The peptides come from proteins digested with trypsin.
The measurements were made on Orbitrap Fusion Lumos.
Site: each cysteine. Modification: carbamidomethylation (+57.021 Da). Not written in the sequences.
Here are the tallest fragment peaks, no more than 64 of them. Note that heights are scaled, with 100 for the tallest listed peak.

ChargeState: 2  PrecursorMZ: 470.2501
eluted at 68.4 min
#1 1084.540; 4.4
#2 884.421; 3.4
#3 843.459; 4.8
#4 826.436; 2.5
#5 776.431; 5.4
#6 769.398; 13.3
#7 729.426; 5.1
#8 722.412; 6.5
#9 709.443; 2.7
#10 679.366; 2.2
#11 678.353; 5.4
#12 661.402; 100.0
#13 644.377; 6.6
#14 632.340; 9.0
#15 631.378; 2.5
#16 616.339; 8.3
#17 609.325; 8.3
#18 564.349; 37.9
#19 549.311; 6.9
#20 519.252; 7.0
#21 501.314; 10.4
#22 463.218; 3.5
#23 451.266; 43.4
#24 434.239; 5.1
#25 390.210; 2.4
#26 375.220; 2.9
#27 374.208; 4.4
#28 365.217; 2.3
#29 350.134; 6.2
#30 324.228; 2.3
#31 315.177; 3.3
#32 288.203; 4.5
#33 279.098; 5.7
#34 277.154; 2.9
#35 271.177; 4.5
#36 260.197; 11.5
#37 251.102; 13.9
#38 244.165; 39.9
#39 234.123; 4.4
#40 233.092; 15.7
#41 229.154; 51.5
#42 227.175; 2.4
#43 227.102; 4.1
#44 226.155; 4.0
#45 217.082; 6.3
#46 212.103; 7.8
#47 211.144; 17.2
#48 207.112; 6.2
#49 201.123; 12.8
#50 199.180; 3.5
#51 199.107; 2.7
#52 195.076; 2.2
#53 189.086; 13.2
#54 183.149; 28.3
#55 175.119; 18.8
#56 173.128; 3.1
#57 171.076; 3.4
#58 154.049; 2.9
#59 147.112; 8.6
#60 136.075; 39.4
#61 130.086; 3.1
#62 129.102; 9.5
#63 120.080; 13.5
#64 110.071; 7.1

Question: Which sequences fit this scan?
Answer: YDPLYLR
Confidence in the match: very high

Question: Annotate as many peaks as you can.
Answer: imm(Y) = 136.08, y_1 = 175.12, internal PL-CO = 183.15, internal PL = 211.14, a_2 = 251.10, y_2-NH3 = 271.18, internal LY = 277.15, b_2 = 279.10, y_2 = 288.20, internal PLY = 374.21, y_3-NH3 = 434.24, y_3 = 451.27, y_4 = 564.35, y_5-NH3 = 644.38, y_5 = 661.40, y_6 = 776.43

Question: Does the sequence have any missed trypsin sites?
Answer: Missed sites: 0.